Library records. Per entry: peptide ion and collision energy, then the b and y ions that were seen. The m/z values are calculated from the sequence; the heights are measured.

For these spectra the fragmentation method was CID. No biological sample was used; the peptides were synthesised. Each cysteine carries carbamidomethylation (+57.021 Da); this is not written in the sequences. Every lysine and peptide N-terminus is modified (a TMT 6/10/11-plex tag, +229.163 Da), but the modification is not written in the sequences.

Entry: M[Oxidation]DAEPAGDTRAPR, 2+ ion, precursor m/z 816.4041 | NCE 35
492.233 : 30.8 <b2> | 570.791 : 23.1 <y11++> | 600.358 : 100.0 <y5> | 628.305 : 30.8 <y12++> | 692.312 : 30.8 <b4> | 940.496 : 30.8 <y9> |
1032.451 : 61.5 <b8> | 1140.576 : 46.1 <y11>

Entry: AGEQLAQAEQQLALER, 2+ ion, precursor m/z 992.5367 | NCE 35
301.207 : 9.0 <b1> | 304.162 : 2.0 <y2> | 358.229 : 9.0 <b2> | 417.246 : 10.0 <y3> | 487.271 : 42.0 <b3> | 488.283 : 22.0 <y4> |
529.285 : 2.0 <y9++> | 593.315 : 1.0 <y10++> | 601.367 : 18.0 <y5> | 615.330 : 72.0 <b4> | 728.414 : 73.0 <b5> | 729.425 : 33.0 <y6> |
749.405 : 18.0 <y13++> | 799.451 : 60.0 <b6> | 857.484 : 45.0 <y7> | 927.510 : 82.0 <b7> | 986.527 : 2.0 <y8> | 998.547 : 19.0 <b8> |
1057.564 : 58.0 <y9> | 1127.589 : 61.0 <b9> | 1185.622 : 46.0 <y10> | 1255.648 : 20.0 <b10> | 1256.659 : 100.0 <y11> | 1369.743 : 42.0 <y12> |
1383.707 : 24.0 <b11> | 1496.791 : 22.0 <b12> | 1497.802 : 46.0 <y13> | 1567.828 : 22.0 <b13> | 1626.845 : 5.0 <y14> | 1680.912 : 10.0 <b14> |
1683.866 : 20.0 <y15> | 1809.954 : 25.0 <b15>

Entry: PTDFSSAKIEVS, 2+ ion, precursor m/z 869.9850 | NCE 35
428.271 : 3.0 <b2> | 525.306 : 2.0 <y8++> | 543.298 : 46.0 <b3> | 598.840 : 1.0 <y9++> | 646.866 : 30.0 <b8++> | 690.366 : 5.0 <b4> |
703.408 : 26.0 <b9++> | 706.877 : 2.0 <y11++> | 767.930 : 100.0 <b10++> | 777.398 : 5.0 <b5> | 804.503 : 5.0 <y5> | 817.464 : 55.0 <b11++> |
875.540 : 1.0 <y6> | 935.467 : 3.0 <b7> | 962.572 : 3.0 <y7> | 1049.604 : 5.0 <y8> | 1196.672 : 33.0 <y9> | 1311.699 : 2.0 <y10> |
1412.747 : 1.0 <y11>

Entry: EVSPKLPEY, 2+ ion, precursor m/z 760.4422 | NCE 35
359.213 : 28.0 <b1> | 408.177 : 8.0 <y3> | 458.281 : 21.0 <b2> | 500.316 : 50.0 <b5++> | 521.261 : 3.0 <y4> | 545.313 : 23.0 <b3> |
556.858 : 100.0 <b6++> | 605.384 : 7.0 <b7++> | 669.905 : 72.0 <b8++> | 878.518 : 3.0 <y5> | 975.571 : 34.0 <y6> | 999.624 : 8.0 <b5> |
1062.603 : 26.0 <y7> | 1112.708 : 17.0 <b6> | 1161.672 : 16.0 <y8>